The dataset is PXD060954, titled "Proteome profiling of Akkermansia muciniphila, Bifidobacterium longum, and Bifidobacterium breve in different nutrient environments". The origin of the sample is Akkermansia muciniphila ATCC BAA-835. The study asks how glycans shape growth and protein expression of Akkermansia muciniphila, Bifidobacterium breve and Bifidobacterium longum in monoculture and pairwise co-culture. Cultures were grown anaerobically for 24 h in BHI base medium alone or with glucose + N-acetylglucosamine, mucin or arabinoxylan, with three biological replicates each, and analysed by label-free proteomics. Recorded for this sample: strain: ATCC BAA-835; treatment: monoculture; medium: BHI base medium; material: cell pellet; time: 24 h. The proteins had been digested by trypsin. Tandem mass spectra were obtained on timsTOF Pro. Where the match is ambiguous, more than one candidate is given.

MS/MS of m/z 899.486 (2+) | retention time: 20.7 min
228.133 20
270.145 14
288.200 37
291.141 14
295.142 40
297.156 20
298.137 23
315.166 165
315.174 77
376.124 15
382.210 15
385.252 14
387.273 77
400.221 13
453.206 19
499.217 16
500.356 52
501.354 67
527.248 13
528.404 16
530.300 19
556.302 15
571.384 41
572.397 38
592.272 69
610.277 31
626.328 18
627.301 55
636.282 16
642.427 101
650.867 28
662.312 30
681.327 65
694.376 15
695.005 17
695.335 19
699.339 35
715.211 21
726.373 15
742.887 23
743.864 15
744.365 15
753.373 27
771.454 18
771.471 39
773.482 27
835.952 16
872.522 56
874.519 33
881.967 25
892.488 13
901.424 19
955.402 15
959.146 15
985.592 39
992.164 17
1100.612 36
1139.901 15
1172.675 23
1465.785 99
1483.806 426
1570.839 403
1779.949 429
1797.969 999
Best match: QVSPSQADLTEAALVLR
Confidence in the match: firm
Not ruled out: nothing close
Molecular formula: C77H132N22O27; Theoretical neutral mass: 1796.9632 Da; Explained intensity: 66%; Backbone bonds with an ion: 12 of 16; Protein's organism: Akkermansia muciniphila; Neutral mass: 1796.957 Da; Stretches of unproven order: Q1-V2, P4-Q6, L16-R17
Annotated peaks: b2 = 228.133; y2 = 288.200; b3-H2O = 297.156; b3-NH3 = 298.137; b3 = 315.166; y3 = 387.273; int. PSQAD = 499.217; y4 = 500.356; y5 = 571.384; b6-NH3 = 610.277; b6 = 627.301; y6 = 642.427; b7-NH3 = 681.327; y7 = 771.471; y8 = 872.522; y9 = 985.592; y10 = 1100.612; y14-H2O = 1465.785; y14 = 1483.806; y15 = 1570.839; prec = 1797.969